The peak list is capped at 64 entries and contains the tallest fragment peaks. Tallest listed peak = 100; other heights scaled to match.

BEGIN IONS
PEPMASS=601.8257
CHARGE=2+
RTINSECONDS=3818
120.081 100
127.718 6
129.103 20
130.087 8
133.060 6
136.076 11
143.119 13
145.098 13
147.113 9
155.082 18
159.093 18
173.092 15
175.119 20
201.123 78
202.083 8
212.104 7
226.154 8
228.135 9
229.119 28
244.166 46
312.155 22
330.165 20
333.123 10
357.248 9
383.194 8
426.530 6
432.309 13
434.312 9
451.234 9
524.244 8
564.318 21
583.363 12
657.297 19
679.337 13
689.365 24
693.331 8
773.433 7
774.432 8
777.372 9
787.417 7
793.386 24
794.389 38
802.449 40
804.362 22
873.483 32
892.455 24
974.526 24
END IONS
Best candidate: DLTALSNMLPK
Confidence: 99%
Mods: none
Formula: C52H91N13O17S
Theoretical neutral mass: 1201.6377 Da
Protein match: Aminopeptidase N (ANPEP, P15144)
Protein's organism: Homo sapiens
Observed mass: 1201.637 Da
Residues whose order the peaks leave open: D1-L2, S6-M8
Identified fragments: 147.113 [y1] | 244.166 [y2] | 357.248 [y3] | 689.365 [y6] | 802.449 [y7] | 873.483 [y8] | 974.526 [y9] | 229.119 [b2] | 330.165 [b3] | 129.103 [y1-H2O] | 130.087 [y1-NH3] | 226.154 [y2-H2O] | 312.155 [b3-H2O] | 383.194 [b4-H2O] | 201.123 [a2] | 333.123 [int SNM]

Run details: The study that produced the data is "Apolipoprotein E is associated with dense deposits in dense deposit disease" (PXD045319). Sample organism: Homo sapiens. The sample: material: laser-microdissected glomeruli (FFPE kidney biopsy). The protease used was trypsin.